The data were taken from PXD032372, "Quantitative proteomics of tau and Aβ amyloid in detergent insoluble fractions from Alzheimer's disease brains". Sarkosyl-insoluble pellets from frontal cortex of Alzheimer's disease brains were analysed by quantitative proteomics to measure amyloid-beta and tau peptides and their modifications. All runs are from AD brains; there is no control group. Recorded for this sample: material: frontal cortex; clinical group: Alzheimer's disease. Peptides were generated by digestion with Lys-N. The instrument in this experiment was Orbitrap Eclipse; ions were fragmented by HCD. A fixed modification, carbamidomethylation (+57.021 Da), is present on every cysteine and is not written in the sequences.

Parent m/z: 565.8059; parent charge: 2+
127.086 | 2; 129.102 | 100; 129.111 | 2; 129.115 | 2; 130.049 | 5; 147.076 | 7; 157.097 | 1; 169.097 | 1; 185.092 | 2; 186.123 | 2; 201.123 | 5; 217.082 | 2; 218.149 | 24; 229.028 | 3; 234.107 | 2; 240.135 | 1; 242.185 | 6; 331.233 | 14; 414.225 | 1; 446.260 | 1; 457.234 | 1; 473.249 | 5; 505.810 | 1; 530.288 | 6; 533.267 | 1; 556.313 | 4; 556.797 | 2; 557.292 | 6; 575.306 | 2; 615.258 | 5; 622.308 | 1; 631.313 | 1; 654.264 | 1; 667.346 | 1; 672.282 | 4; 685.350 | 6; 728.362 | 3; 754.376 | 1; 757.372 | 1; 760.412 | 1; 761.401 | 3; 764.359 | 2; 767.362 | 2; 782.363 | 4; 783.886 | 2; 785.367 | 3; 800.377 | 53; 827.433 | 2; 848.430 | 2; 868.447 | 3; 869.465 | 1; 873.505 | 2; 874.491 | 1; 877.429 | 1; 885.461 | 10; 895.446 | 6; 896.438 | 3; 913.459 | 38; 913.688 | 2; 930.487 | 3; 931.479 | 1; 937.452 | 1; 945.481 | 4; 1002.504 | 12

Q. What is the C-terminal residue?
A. That is alanine (A).

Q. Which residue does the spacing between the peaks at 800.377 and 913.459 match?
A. Delta = 113.082; match: leucine or isoleucine (L/I) (residue mass 113.084).

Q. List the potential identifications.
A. {"KGPSSVEDIKA": 0.99}

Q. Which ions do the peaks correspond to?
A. 157.097 = internal PS-CO, 169.097 = b2-NH3, 185.092 = internal PS, 186.123 = b2, 201.123 = y2-NH3, 218.149 = y2, 242.185 = internal IK, 331.233 = y3, 446.260 = y4, 457.234 = b5, 473.249 = y9 2+, 556.313 = b6, 556.797 = parent-H2O 2+, 557.292 = parent-NH3 2+, 575.306 = y5, 615.258 = internal PSSVED, 667.346 = b7-H2O, 685.350 = b7, 761.401 = y7, 782.363 = b8-H2O, 800.377 = b8, 848.430 = y8, 885.461 = a9, 895.446 = b9-H2O, 896.438 = b9-NH3, 913.459 = b9, 945.481 = y9, 1002.504 = y10